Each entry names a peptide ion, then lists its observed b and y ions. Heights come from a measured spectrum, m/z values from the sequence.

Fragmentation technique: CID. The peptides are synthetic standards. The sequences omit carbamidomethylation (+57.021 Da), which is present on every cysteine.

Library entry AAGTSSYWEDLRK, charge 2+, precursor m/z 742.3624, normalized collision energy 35
<pre>
301.151 7 (b4),
303.214 11 (y2),
388.183 3 (b5),
416.298 54 (y3),
423.727 3 (y6^2),
475.215 3 (b6),
505.259 6 (y7^2),
531.325 33 (y4),
548.775 10 (y8^2),
592.291 38 (y9^2),
638.278 6 (b7),
642.815 29 (y10^2),
660.367 47 (y5),
669.310 10 (b12^2),
671.325 100 (y11^2),
706.844 31 (y12^2),
824.357 8 (b8),
846.447 93 (y6),
953.400 12 (b9),
1009.510 54 (y7),
1068.427 26 (b10),
1096.542 47 (y8),
1183.574 49 (y9),
1284.622 4 (y10),
1337.612 17 (b12),
1341.643 8 (y11)
</pre>

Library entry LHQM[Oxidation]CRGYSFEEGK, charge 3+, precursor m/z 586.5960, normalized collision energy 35
<pre>
204.134 8 (y2),
251.150 24 (b2),
333.177 3 (y3),
379.209 4 (b3),
450.202 1 (b7^2),
458.706 2 (y8^2),
462.219 1 (y4),
531.734 4 (b8^2),
536.757 4 (y9^2),
575.250 30 (b9^2),
609.288 4 (y5),
616.772 2 (y10^2),
648.784 1 (b10^2),
690.290 9 (y11^2),
696.320 3 (y6),
713.306 18 (b11^2),
754.319 100 (y12^2),
777.827 37 (b12^2),
806.338 7 (b13^2),
822.848 5 (y13^2),
916.405 2 (y8)
</pre>

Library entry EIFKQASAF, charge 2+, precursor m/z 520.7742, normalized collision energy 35
<pre>
166.086 100 (y1),
237.123 59 (y2),
243.134 22 (b2),
323.682 4 (b5^2),
324.155 67 (y3),
390.202 11 (b3),
395.193 24 (y4),
399.711 63 (y7^2),
402.716 4 (b7^2),
438.235 30 (b8^2),
456.253 9 (y8^2),
646.356 9 (b5),
651.346 67 (y6),
717.393 26 (b6),
798.414 96 (y7),
804.425 28 (b7),
875.462 76 (b8)
</pre>

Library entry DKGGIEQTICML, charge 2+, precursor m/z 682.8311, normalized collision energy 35
<pre>
244.129 3 (b2),
263.142 16 (y2),
300.653 2 (b6^2),
301.151 1 (b3),
358.172 2 (b4),
415.206 2 (b8^2),
423.173 44 (y3),
471.256 18 (b5),
536.257 12 (y4),
551.763 18 (b10^2),
600.299 26 (b6),
617.284 100 (b11^2),
625.318 13 (y11^2),
637.305 20 (y5),
728.357 23 (b7),
765.363 14 (y6),
829.405 16 (b8),
894.406 16 (y7),
942.489 81 (b9),
1007.490 2 (y8),
1064.511 1 (y9),
1102.520 45 (b10),
1121.533 12 (y10),
1233.560 5 (b11)
</pre>

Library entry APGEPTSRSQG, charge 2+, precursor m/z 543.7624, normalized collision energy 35
<pre>
169.097 2 (b2),
226.119 2 (b3),
355.161 34 (b4),
366.685 10 (y7^2),
459.717 1 (y9^2),
506.246 13 (b10^2),
508.244 27 (y10^2),
534.263 6 (y5),
635.311 3 (y6),
732.363 100 (y7),
796.395 2 (b8),
861.406 2 (y8),
918.428 12 (y9)
</pre>

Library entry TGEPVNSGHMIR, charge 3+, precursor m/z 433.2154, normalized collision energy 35
<pre>
159.076 7 (b2),
288.119 11 (b3),
407.703 2 (y7^2),
457.237 1 (y8^2),
505.722 100 (b10^2),
562.264 7 (b11^2),
570.285 7 (y10^2),
598.796 10 (y11^2)
</pre>

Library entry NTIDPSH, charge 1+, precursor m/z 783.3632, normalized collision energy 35
<pre>
243.109 9 (y2),
329.182 3 (b3),
340.162 100 (y3),
444.209 6 (b4),
455.188 19 (y4),
568.273 16 (y5),
628.294 25 (b6),
669.320 8 (y6)
</pre>

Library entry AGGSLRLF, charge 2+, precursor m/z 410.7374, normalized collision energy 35
<pre>
129.066 21 (b2),
166.086 49 (y1),
186.087 10 (b3),
271.656 1 (b6^2),
273.119 28 (b4),
279.170 31 (y2),
318.197 4 (y5^2),
328.198 18 (b7^2),
346.708 52 (y6^2),
375.219 27 (y7^2),
386.203 24 (b5),
435.271 67 (y3),
542.305 39 (b6),
548.355 88 (y4),
635.388 35 (y5),
655.389 91 (b7),
692.409 100 (y6),
749.430 29 (y7)
</pre>